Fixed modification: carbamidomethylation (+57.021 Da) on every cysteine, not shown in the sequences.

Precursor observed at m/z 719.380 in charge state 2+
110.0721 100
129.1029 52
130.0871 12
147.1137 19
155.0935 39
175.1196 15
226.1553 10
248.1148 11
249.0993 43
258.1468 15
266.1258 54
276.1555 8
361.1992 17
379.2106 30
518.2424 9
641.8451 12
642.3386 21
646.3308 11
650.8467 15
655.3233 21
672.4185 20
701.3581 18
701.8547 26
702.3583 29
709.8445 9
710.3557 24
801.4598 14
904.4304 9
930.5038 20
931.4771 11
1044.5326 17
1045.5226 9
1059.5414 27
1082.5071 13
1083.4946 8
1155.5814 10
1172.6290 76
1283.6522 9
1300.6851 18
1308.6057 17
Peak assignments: 110.0721 -> H immonium; 129.1029 -> y1-H2O; 130.0871 -> y1-NH3; 147.1137 -> y1; 248.1148 -> b2-H2O; 249.0993 -> b2-NH3; 258.1468 -> y2-NH3; 266.1258 -> b2; 361.1992 -> b3-H2O; 379.2106 -> b3; 641.8451 -> y10-H2O++; 642.3386 -> y10-NH3++; 646.3308 -> b10++; 650.8467 -> y10++; 672.4185 -> y5; 801.4598 -> y6; 930.5038 -> y7; 1059.5414 -> y8; 1172.6290 -> y9; 1283.6522 -> y10-NH3; 1300.6851 -> y10
Candidates:
  HQLEEELRQQK 99%
Chemical formula: C60H100N20O21 | Cleavages seen: 7 of 10 | Protein: Targeting protein for Xklp2 (TPX2, Q9ULW0) | Taxon: Homo sapiens | Residues whose order the peaks leave open: L7-Q10

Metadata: The sample under study is from Homo sapiens. Conditions of this sample: material: cell line; strain: IOSE397. The peptides result from digestion with trypsin. Fragmentation by HCD.